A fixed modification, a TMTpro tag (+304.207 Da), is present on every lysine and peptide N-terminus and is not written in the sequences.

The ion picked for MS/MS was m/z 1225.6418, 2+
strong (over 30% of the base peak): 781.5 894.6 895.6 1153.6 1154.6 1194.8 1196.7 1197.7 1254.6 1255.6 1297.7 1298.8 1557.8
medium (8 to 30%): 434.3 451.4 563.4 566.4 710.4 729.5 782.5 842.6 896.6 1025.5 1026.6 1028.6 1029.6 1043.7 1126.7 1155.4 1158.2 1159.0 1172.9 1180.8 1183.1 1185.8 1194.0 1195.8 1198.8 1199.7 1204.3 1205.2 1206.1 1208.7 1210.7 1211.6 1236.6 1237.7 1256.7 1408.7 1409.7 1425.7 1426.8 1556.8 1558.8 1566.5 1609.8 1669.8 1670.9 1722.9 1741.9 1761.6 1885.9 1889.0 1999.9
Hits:
#1 EEFAIMQTPAGELYDK 0.99
Modifications: only the fixed ones
Precursor error: -0.2 ppm
Bonds covered: 13 of 15
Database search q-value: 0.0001
Protein: Stalled ribosome sensor GCN1 (GCN1, Q92616)
Protein positions: 761-776
Taxon: Homo sapiens
Neutral mass: 2449.269 Da
Stretches of unproven order: P9-A10, G11-E12
Labelled peaks: [(451.4, "y1"), (566.4, "y2"), (729.5, "y3"), (842.6, "y4"), (1028.6, "y6"), (1196.7, "y8"), (1297.7, "y9"), (1425.7, "y10"), (1556.8, "y11"), (1669.8, "y12"), (434.3, "b1"), (563.4, "b2"), (710.4, "b3"), (781.5, "b4"), (894.6, "b5"), (1025.5, "b6"), (1153.6, "b7"), (1254.6, "b8"), (1408.7, "y10-NH3"), (1722.9, "y13-H2O"), (1236.6, "b8-H2O"), (1237.7, "b8-NH3"), (782.5, "b4 iso1"), (895.6, "b5 iso1"), (1409.7, "y10-NH3 iso1"), (1426.8, "y10 iso1")]

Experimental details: The sample material stems from Homo sapiens. Sample details: strain: HEK293T; material: cultured cells; extract: AHA-labelled newly synthesized proteins, streptavidin enrichment. Enzymatic digestion was performed using trypsin. Tandem mass spectra were obtained on Orbitrap Fusion Lumos by means of CID fragmentation. Fragment masses are of low resolution, good to about 0.5 m/z.